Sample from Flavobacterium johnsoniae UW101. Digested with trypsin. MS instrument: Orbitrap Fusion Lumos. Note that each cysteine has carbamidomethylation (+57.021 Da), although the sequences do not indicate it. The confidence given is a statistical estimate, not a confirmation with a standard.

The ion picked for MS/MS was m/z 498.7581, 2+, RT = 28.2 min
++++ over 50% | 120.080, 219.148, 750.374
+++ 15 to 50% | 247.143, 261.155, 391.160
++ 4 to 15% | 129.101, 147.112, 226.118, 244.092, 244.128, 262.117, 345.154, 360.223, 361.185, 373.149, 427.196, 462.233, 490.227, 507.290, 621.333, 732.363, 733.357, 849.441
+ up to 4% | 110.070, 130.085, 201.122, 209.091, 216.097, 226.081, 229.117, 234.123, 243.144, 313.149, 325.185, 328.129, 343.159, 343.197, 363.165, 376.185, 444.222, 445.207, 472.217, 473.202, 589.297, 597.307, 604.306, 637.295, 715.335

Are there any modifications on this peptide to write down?
No modification to report.

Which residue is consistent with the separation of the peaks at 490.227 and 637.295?
Gap of 147.068 observed, consistent with residue mass 147.068 for phenylalanine (F).

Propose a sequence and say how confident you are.
FVENFVNK
Confidence: 99%
Competing matches: none in contention

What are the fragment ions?
120.080	immonium F
219.148	a2
750.374	y6
261.155	y2
391.160	ENF internal
247.143	b2
360.223	y3
849.441	y7
621.333	y5
244.092	EN internal
732.363	y6-H2O
373.149	ENF-H2O internal
507.290	y4
129.101	y1-H2O
490.227	b4
244.128	y2-NH3
262.117	NF internal
361.185	NFV internal
147.112	y1
462.233	a4
472.217	b4-H2O
243.144	y2-H2O
234.123	NF-CO internal
343.159	VEN internal
226.081	EN-H2O internal
229.117	VE internal
201.122	VE-CO internal
130.085	y1-NH3
604.306	y5-NH3
473.202	b4-NH3
376.185	b3
637.295	b5
343.197	y3-NH3
216.097	EN-CO internal

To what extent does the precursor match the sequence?
Theoretical m/z 498.7611; mass error -6.0 ppm.

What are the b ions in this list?
b2, b3, b4 and b5.